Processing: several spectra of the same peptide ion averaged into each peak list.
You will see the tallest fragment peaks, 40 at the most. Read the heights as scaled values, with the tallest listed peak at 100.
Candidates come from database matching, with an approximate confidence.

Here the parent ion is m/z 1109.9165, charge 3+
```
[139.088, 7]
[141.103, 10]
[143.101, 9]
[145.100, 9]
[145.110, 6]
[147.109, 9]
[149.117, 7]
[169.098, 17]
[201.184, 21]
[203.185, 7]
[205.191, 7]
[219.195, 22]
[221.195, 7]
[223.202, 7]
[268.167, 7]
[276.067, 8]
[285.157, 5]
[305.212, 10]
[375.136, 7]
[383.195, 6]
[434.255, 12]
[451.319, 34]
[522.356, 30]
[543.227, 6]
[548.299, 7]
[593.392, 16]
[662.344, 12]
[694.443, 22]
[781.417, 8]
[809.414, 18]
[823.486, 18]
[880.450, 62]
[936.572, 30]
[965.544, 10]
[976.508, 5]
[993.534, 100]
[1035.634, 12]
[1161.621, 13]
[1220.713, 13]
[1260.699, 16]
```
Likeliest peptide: (itraq8)-ENNFALPAVN(deam)C(cam)VGTDSINAVLETAAK(itraq8) (confidence 85%) or (itraq8)-ENNFALPAVNC(cam)VGTDSIN(deam)AVLETAAK(itraq8) (confidence 15%)
Too few site-determining ions to place the modification firmly.
Calculated monoisotopic mass: 3326.7278 Da; Share of listed intensity explained: 81%; Source protein: Fructose-bisphosphate aldolase class 2 (fbaA, P0AB71); Protein positions: 27-52; Organism: Escherichia coli; Order taken from the database: P7-A8, N10-I17, N18-A19
Interpreted peaks (best match): 141.103 (internal PA-CO) | 169.098 (internal PA) | 268.167 (internal PAV) | 276.067 (internal N(deam)C(cam)) | 285.157 (internal NAV) | 305.212 (whole tag) | 375.136 (internal VN(deam)C(cam)) | 383.195 (internal PAVN(deam)) | 434.255 (b1) | 451.319 (y1) | 522.356 (y2) | 543.227 (internal PAVN(deam)C(cam)) | 548.299 (b2) | 593.392 (y3) | 662.344 (b3) | 694.443 (y4) | 781.417 (a4) | 809.414 (b4) | 823.486 (y5) | 880.450 (b5) | 936.572 (y6) | 965.544 (a6) | 976.508 (b6-NH3) | 993.534 (b6) | 1035.634 (y7) | 1161.621 (b8) | 1220.713 (y9) | 1260.699 (b9)

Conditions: Taxon: Escherichia coli. The spectra were recorded with HCD fragmentation.